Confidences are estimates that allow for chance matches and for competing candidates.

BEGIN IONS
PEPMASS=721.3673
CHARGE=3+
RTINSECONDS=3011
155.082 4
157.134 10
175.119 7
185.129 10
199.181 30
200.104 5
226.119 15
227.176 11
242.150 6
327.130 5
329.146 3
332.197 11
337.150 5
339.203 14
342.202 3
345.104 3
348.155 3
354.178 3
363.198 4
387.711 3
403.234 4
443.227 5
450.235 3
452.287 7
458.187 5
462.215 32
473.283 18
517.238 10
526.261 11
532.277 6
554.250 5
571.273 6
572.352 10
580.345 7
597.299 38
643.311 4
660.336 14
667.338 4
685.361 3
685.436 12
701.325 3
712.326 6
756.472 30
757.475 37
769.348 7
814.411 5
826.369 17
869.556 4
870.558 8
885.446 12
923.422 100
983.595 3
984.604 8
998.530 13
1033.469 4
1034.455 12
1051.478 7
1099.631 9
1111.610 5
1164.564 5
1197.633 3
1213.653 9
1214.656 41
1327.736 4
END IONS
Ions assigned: y1 +R = 175.119; y3 +TS = 363.198; y4 +Y = 526.261; y5 +A = 597.299; y6 +N[Deamidated] = 712.326; y7 +G = 769.348; y8 +G = 826.369; y9 +P = 923.422; y9 2+ = 462.215; y10 +Q = 1051.478; y11 +I = 1164.564; b2 +AL = 185.129; b3 +F = 332.197; b4 +A = 403.234; b5 +E = 532.277; b6 +Q = 660.336; b8 +PQ = 885.446; b9 +L = 998.530; b10 +I = 1111.610; y6-NH3 2+ = 348.155; y10-H2O = 1033.469; y10-NH3 = 1034.455; y10-H2O 2+ = 517.238; b6-NH3 = 643.311; a2 = 157.134; int(PG) = 155.082; int(LI-CO) = 199.181; int(QP) = 226.119; int(LI) = 227.176; int(QL) = 242.150; int(PGGN[Deamidated]) = 327.130; int(AEQ) = 329.146; int(PQL) = 339.203; int(QPQ) = 354.178; int(PQLI) = 452.287; int(PQLIQ) = 580.345
First choice: ALFAEQPQLIQPGGN[Deamidated]AYTSR (confident)
PTMs: deamidation on N15 | Precursor mass error: -0.1 ppm | Share of listed intensity explained: 64% | Bond coverage: 16 of 19 | From protein: C-phycocyanin beta subunit (cpcB, Q54714) | Protein's organism: Synechocystis sp. | Residues the ladder does not order: A1-L2, P7-Q8, T18-S19

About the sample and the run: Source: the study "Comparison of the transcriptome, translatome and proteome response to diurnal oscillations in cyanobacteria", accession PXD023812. Source species: Synechocystis sp. PCC 6803 substr. GT-I. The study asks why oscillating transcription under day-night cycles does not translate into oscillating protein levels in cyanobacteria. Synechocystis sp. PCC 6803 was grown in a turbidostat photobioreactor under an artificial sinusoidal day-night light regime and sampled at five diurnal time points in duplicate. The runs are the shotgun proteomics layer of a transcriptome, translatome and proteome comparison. Conditions of this sample: strain: PCC 6803 substrain GT-I; material: cells; medium: BG-11; setting: turbidostat photobioreactor, artificial day-night light regime, 7% CO2. The digestion used trypsin. MS2 spectra: HCD, acquired on Q Exactive HF.